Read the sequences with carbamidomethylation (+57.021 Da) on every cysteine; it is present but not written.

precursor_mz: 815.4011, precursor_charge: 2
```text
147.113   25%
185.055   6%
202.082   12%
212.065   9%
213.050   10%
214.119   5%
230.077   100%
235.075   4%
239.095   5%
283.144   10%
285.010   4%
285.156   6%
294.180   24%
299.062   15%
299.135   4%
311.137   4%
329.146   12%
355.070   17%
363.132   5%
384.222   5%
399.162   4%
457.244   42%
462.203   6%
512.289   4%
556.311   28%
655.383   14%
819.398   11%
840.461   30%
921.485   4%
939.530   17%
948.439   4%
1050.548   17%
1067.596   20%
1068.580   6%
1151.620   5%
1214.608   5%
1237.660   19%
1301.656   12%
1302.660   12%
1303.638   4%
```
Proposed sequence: DNVSM[+15.9949]QVNAVVYFK - confident, 99%
Mods: oxidation on M5; Formula: C72H112N18O23S; Mass error: +0.5 ppm; Bond coverage: 10 of 13; Observed mass: 1628.788 Da; Stretches of unproven order: D1-N2, S4-M5, N8-A9
Fragment assignments: 147.113 [y1], 202.082 [a2], 212.065 [b2-H2O], 213.050 [b2-NH3], 214.119 [NV internal], 230.077 [b2], 235.075 [SM[+15.9949] internal], 285.156 [VNA internal], 294.180 [y2], 311.137 [b3-H2O], 329.146 [b3], 363.132 [SM[+15.9949]Q internal], 384.222 [VNAV internal], 457.244 [y3], 462.203 [VSM[+15.9949]Q internal], 556.311 [y4], 655.383 [y5], 840.461 [y7], 939.530 [y8], 1067.596 [y9], 1237.660 [y11-CH4SO], 1301.656 [y11], 1302.660 [y11 isotope]

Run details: Recorded for this sample: organism: Bdellovibrio bacteriovorus; material: cells; extract: whole cell extract; method: Q Exactive, HCD, 120 min gradient. Digestion of the proteins employed trypsin. Fragment ions were generated by HCD.